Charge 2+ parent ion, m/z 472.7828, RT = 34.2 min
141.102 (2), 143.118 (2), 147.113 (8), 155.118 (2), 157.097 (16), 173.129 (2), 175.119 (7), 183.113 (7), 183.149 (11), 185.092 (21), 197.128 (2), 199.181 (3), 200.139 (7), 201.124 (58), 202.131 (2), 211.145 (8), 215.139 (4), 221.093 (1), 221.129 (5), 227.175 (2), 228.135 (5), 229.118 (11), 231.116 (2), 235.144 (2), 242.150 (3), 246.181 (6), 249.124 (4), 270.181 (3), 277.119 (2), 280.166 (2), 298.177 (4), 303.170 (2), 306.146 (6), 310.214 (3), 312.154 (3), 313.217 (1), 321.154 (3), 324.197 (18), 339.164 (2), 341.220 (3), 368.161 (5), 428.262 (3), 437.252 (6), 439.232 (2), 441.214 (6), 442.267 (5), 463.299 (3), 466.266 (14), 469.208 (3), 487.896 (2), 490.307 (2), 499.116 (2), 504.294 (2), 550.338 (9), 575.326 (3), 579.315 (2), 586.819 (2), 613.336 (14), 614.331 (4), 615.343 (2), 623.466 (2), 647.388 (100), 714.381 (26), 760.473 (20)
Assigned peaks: 175.119 -> y1 | 437.252 -> y3 | 550.338 -> y4 | 647.388 -> y5 | 324.197 -> y5^2+ | 760.473 -> y6 | 185.092 -> b2 | 298.177 -> b3 | 321.154 -> y2-NH3 | 280.166 -> b3-H2O | 490.307 -> b5-H2O | 157.097 -> a2 | 270.181 -> a3 | 183.149 -> PL-CO internal | 211.145 -> PL internal | 310.214 -> PLV internal
Proposed sequence: SPLPLVYR
Assignment confidence: confident, 99%
Mods: none
Molecular formula: C45H73N11O11
Error: +2.1 ppm
Bonds covered: 5 of 7
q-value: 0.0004
Stretches of unproven order: S1-P2, V6-Y7

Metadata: Sample from Arabidopsis thaliana. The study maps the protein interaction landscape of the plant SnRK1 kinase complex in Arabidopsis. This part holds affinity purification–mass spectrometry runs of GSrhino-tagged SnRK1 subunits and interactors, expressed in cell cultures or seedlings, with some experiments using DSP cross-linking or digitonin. The protease here was trypsin.